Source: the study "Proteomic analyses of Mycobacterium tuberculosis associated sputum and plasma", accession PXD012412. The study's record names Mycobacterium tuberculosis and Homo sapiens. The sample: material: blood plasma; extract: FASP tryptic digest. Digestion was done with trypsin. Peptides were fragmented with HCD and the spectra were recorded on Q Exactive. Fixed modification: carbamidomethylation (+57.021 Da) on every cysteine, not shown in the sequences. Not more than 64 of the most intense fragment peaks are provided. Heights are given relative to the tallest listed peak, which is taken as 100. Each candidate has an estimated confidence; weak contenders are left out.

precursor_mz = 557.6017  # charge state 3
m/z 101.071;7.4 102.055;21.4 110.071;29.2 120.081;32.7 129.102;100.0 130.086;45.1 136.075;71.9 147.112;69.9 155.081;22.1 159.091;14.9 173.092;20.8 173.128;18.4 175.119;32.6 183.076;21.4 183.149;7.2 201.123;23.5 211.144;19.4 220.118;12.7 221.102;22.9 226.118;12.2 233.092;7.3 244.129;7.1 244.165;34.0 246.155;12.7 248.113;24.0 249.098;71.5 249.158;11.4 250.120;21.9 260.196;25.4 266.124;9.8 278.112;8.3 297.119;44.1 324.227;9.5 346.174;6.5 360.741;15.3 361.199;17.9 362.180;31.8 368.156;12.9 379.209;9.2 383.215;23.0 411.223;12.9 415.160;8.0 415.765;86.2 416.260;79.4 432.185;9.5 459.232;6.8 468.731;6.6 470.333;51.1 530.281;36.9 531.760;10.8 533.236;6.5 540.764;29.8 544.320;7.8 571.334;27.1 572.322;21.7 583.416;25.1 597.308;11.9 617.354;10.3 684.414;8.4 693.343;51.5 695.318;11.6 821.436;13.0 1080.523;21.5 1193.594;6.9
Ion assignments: [(102.055, "a1+"), (110.071, "H immonium"), (120.081, "F immonium"), (136.075, "Y immonium"), (173.092, "a2+"), (175.119, "y1+"), (183.076, "b2-H2O+"), (246.155, "y2+"), (297.119, "b3-H2O+"), (383.215, "y3+"), (411.223, "y6++"), (468.731, "y7++"), (530.281, "y4+"), (531.760, "y9-H2O++"), (540.764, "y9++"), (597.308, "y10++"), (693.343, "y5+"), (821.436, "y6+"), (1080.523, "y9+"), (1193.594, "y10+")]
Shortlist:
  EANYIGSDKYFHAR | 0.99
Mods: none | Elemental formula: C75H107N21O23 | Intensity explained: 33% | Observed mass: 1669.783 Da | Residues whose order the peaks leave open: E1-Y4, G6-S7